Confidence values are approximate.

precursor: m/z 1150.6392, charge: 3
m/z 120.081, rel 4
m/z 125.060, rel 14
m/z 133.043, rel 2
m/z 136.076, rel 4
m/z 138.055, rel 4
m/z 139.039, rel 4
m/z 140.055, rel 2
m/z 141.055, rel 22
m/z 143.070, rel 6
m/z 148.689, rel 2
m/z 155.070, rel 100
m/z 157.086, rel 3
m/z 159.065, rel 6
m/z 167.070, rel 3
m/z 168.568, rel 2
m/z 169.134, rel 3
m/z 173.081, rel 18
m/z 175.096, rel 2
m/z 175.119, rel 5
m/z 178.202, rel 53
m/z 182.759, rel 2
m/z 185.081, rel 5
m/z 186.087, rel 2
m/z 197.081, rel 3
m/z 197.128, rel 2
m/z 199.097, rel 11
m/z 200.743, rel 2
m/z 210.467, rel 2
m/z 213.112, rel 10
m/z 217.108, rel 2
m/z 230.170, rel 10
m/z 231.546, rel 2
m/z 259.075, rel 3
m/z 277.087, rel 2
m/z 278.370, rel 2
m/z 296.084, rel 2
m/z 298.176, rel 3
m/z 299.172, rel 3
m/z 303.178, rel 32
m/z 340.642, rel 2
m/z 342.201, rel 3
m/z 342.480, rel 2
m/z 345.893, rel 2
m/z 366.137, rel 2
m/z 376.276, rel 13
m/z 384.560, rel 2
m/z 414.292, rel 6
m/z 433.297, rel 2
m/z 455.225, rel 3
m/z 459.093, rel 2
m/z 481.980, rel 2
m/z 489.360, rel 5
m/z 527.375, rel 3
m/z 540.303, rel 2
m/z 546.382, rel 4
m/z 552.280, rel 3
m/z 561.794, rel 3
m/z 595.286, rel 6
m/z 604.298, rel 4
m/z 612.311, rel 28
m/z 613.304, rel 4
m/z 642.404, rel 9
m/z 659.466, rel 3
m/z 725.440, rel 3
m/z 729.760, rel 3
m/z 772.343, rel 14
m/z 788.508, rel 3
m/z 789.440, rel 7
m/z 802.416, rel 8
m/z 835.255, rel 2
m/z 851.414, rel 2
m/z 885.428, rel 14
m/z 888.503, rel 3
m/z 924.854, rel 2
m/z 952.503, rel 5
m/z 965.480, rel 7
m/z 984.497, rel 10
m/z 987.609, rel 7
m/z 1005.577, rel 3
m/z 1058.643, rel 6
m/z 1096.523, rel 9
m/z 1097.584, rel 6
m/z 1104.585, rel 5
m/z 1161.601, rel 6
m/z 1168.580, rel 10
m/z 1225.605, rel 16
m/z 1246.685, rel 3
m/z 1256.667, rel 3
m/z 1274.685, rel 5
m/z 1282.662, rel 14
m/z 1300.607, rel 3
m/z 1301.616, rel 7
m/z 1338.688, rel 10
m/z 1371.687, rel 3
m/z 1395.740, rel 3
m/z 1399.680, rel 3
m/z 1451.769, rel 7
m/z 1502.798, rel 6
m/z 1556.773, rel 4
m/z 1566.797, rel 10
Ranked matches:
1) (tmt)-TQDVEYMFGVVGIPVTEIALAAQELGIK(tmt) (confidence 90%)
Modified residues: a TMT 6/10/11-plex tag on the N-terminus and a TMT 6/10/11-plex tag on K28 | Theoretical neutral mass: 3448.8933 Da | Mass error: +0.7 ppm | Share of listed intensity explained: 13% | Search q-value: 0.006 | Precursor neutral mass: 3448.896 Da | Residues whose order the peaks leave open: T1-E5, F8-G9, V11-L20, A22-Q23
Fragment annotation: y1 = 376.28; y2 = 489.36; y3 = 546.38; y4 = 659.47; y5 = 788.51; y7 = 987.61; y8 = 1058.64; b5 = 802.42; b6 = 965.48; b7 = 1096.52; b9 = 1300.61; b10 = 1399.68; a10 = 1371.69; F immonium = 120.08; Y immonium = 136.08; cleaved tag = 230.17

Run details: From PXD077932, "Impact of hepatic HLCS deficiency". The specimen is from Mus musculus. Proteolysis was carried out with trypsin. Instrument = Orbitrap Fusion Lumos; fragmentation = HCD.